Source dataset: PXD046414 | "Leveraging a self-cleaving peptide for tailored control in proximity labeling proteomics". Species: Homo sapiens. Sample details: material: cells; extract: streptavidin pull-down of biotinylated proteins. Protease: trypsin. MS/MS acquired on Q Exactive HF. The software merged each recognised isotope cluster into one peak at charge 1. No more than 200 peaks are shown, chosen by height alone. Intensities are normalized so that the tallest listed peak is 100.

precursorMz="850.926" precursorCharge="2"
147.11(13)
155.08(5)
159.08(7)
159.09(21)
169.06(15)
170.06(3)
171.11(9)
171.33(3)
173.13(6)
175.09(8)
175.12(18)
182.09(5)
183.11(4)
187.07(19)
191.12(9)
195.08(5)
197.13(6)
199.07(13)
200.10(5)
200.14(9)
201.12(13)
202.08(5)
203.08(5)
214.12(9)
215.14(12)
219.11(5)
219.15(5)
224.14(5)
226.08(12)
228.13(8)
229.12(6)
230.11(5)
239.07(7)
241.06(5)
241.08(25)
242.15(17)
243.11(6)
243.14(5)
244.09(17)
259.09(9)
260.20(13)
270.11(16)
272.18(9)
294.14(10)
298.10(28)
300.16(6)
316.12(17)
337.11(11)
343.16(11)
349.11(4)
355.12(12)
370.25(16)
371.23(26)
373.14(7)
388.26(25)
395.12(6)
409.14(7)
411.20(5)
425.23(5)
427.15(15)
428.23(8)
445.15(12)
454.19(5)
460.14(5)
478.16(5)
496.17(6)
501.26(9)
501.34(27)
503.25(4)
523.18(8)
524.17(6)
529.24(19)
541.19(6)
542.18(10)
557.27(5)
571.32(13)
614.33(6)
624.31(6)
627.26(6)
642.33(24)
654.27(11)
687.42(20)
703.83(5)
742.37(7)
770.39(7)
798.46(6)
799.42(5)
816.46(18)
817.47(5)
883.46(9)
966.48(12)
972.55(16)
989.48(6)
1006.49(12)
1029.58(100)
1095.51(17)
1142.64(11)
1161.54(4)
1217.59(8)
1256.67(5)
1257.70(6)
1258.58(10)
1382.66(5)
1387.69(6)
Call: EGEENIGGVEWLQIK (0.99)
Molecular formula: C75H117N19O26
Share of listed intensity explained: 56%
Bonds covered: 11 of 14
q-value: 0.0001
Protein: General transcription factor 3C polypeptide 6 (GTF3C6, Q969F1)
Taxon: Homo sapiens
Order not shown by the fragments: E1-G2, N5-I6, G8-V9
Assigned peaks:
147.11 → y1
260.20 → y2
388.26 → y3
501.34 → y4
687.42 → y5
816.46 → y6
972.55 → y8
1029.58 → y9
187.07 → b2
316.12 → b3
445.15 → b4
370.25 → y3-18
371.23 → y3-17
798.46 → y6-18
799.42 → y6-17
169.06 → b2-18
298.10 → b3-18
427.15 → b4-18
541.19 → b5-18
542.18 → b5-17
654.27 → b6-18
159.08 → a2
171.11 → internal-IG
200.14 → internal-NI-28
201.12 → internal-VE-28
214.12 → internal-GGV
226.08 → internal-EN-18
228.13 → internal-NI
229.12 → internal-VE
241.08 → internal-EE-18
242.15 → internal-LQ
244.09 → internal-EN
259.09 → internal-EE
343.16 → internal-GGVE
355.12 → internal-EEN-18
373.14 → internal-EEN
428.23 → internal-WLQ
557.27 → internal-EWLQ
159.09 → Imm-W
170.06 → b2-18 13C